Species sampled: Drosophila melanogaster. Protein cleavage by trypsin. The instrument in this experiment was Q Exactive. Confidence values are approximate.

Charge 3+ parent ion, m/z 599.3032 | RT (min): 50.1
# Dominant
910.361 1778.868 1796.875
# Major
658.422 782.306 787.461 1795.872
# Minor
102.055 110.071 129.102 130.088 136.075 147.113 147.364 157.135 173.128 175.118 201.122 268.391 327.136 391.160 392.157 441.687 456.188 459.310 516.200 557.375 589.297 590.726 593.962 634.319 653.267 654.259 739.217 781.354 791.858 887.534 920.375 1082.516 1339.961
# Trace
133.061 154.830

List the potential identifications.
ERDDHEQVETVALVR (prob. 0.99)

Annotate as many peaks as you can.
b(7) at 910.361 | y(6) at 658.422 | y(7) at 787.461 | b(6) at 782.306 | y(1) at 175.118 | b(4) at 516.200 | b(5) at 653.267 | a(1) at 102.055 | y(5) at 557.375 | imm(H) at 110.071 | b(5)^2 at 327.136